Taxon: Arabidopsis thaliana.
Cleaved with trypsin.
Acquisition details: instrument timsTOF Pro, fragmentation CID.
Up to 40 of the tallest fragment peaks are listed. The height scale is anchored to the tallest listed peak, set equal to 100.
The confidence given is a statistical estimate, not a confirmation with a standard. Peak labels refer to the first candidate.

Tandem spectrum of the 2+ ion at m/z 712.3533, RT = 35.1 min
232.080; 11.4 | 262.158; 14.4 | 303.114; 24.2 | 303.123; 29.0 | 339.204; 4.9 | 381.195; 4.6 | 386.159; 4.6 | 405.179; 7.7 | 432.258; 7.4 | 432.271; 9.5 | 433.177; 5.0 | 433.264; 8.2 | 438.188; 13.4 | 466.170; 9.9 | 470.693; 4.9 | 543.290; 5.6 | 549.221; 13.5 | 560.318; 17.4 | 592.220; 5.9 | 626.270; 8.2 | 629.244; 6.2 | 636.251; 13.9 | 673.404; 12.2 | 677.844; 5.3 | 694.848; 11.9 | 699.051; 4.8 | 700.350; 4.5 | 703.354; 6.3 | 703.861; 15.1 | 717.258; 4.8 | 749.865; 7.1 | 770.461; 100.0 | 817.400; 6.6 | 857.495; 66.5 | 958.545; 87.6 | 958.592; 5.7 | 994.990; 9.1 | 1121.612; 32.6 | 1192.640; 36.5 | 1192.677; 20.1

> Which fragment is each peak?
232.080 b2
303.114 b3
339.204 internal PLQ
432.258 y4
466.170 b4
543.290 y5-NH3
549.221 b5-H2O
560.318 y5
636.251 b6-H2O
673.404 y6
703.354 precursor-H2O^2
770.461 y7
857.495 y8
958.545 y9
1121.612 y10
1192.640 y11

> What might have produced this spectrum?
AC(+57.02)AYTSPLQGISR
Confidence: 0.99

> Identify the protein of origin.
Beta-D-xylosidase 1 (BXL1, Q9FGY1), residues 441 to 453 (not unique: other genes encoding it, 2).

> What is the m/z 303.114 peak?
The peak at m/z 303.114 comes from b3, that is, the first 3 residues (ACA), charge 1+.

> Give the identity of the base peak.
m/z 770.461 represents y7, namely the last 7 residues (PLQGISR), charge 1+.